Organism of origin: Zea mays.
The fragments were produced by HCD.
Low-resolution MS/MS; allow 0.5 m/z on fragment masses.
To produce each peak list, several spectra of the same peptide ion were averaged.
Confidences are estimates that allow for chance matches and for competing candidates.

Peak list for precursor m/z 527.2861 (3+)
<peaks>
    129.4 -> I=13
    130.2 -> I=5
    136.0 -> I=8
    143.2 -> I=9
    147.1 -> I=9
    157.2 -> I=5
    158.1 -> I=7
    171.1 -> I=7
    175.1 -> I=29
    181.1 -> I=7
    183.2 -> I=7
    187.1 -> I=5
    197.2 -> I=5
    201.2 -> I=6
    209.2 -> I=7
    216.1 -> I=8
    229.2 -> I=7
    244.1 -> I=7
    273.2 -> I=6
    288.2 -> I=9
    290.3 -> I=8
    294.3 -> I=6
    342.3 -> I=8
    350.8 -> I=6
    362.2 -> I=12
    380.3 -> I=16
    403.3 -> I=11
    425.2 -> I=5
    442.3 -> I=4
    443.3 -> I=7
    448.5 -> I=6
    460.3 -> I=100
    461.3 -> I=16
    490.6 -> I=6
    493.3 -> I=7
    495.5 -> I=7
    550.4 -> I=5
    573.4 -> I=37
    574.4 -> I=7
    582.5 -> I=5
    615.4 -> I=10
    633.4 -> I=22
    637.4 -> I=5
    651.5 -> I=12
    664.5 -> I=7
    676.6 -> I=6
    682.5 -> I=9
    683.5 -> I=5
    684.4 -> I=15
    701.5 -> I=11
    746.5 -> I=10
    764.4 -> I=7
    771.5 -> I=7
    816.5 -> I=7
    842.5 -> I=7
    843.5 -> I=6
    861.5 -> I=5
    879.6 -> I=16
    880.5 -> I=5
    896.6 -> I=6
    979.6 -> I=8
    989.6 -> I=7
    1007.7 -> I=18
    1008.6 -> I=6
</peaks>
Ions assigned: y1 175.1, y2 290.3, y3 403.3, y4 460.3, y5 573.4, y6 701.5, y7 816.5, b3 380.3, b4 493.3, b5 550.4, b6 651.5, b7 764.4, b8 879.6, b9 1007.7, y1-18 157.2, y2-17 273.2, y4-18 442.3, y4-17 443.3, y6-17 684.4, b3-18 362.2, b6-18 633.4, b7-18 746.5, b8-18 861.5, b9-18 989.6, a9 979.6, y4 M+1 461.3, y5 M+1 574.4, b8 M+1 880.5, b9 M+1 1008.6
Best match: ELHLGTLDQLGLDR, very high, 99%
Mods: none
Elemental formula: C68H114N20O23
Calculated monoisotopic mass: 1578.8366 Da
Share of listed intensity explained: 64%
Backbone bonds with an ion: 11 of 13